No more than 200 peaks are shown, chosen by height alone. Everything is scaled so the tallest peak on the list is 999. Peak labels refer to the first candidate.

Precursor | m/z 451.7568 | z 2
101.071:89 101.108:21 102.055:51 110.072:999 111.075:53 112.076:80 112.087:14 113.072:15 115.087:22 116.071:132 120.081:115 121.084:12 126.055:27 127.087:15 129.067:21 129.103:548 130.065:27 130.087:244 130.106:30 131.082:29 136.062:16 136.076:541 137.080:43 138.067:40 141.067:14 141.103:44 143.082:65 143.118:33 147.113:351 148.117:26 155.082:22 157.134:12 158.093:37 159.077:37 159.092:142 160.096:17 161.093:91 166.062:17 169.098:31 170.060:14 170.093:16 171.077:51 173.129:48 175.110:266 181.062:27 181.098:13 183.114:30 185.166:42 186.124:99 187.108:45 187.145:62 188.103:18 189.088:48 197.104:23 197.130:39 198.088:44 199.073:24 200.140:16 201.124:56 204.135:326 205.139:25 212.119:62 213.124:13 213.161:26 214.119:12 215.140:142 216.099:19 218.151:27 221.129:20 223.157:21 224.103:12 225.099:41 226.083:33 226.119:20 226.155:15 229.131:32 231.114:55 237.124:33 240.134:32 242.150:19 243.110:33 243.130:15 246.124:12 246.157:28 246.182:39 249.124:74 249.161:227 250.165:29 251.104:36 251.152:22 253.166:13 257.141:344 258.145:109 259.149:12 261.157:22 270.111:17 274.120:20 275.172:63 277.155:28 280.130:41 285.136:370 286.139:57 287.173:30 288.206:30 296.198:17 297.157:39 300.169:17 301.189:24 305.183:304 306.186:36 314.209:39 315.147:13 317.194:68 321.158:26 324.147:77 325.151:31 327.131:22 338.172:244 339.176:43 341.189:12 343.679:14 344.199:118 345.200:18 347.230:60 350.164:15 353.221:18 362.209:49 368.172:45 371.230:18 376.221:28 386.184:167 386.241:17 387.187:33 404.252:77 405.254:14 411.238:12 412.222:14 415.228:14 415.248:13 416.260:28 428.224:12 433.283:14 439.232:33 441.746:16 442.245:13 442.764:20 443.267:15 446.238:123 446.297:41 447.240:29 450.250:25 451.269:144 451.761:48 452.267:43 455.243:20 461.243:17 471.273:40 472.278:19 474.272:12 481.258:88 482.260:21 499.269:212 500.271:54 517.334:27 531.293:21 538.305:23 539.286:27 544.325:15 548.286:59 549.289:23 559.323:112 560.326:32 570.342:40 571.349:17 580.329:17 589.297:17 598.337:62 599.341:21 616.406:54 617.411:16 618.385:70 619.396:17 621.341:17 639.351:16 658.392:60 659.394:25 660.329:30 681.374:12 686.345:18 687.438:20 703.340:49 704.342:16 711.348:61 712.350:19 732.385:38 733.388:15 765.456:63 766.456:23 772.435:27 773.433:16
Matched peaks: y1 +K = 147.113, y2 +G = 204.135, y3 +T = 305.183, y4 +V = 404.252, y5 +L = 517.334, y6 +T = 618.385, y7 +F = 765.456, b2 +HF = 285.136, b3 +T = 386.184, b4 +L = 499.269, b5 +V = 598.337, y1-H2O = 129.103, y1-NH3 = 130.087, y2-H2O = 186.124, y2-NH3 = 187.108, y3-H2O = 287.173, y4-H2O = 386.241, b3-H2O = 368.172, b4-H2O = 481.258, b5-H2O = 580.329, b6-H2O = 681.374, b6-H2O 2+ = 341.189, a2 = 257.141, a4 = 471.273, a5 = 570.342, precursor 2+ = 451.761, internal-TG-CO = 131.082, internal-TG-H2O = 141.067, internal-TG = 159.077, internal-VT-CO = 173.129, internal-VT-H2O = 183.114, internal-LV-CO = 185.166, internal-TL-CO = 187.145, internal-TL-H2O = 197.130, internal-VT = 201.124, internal-LV = 213.161, internal-TL = 215.140, internal-FT-CO = 221.129, internal-FT-H2O = 231.114, internal-VTG-H2O = 240.134, internal-FT = 249.124, internal-VTG = 258.145, internal-TLV-H2O = 296.198, internal-TLV = 314.209, internal-FTL-H2O = 344.199, internal-FTL = 362.209, internal-LVTG = 371.230, immonium K = 101.108, immonium H = 110.072, immonium F = 120.081, immonium H isotope = 111.075, immonium F isotope = 121.084, y1-H2O isotope = 130.106, y1 isotope = 148.117, y2 isotope = 205.139, internal-VTG isotope = 259.149, b2 isotope = 286.139, y3 isotope = 306.186, internal-FTL-H2O isotope = 345.200, b3 isotope = 387.187, y4 isotope = 405.254, precursor 2+ isotope = 452.267, a4 isotope = 472.278, b4-H2O isotope = 482.260, b4 isotope = 500.271, a5 isotope = 571.349, b5 isotope = 599.341, y7 isotope = 766.456
Putative peptide: HFTLVTGK (almost certain)
PTMs: none | Elemental formula: C42H67N11O11 | Bonds covered: 7 of 7 | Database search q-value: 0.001 | Precursor neutral mass: 901.499 Da | Stretches of unproven order: none

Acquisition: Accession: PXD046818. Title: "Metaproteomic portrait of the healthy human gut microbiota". Fecal samples from existing datasets; LC-MS/MS data-dependent label-free acquisition on Orbitrap instruments, no subcellular or offline peptide fractionation; preparation per original studies. Recorded for this sample: organism: human gut metagenome; material: feces; clinical group: healthy. Protein digestion was performed with trypsin. Fragmentation: HCD; instrument: orbitrap.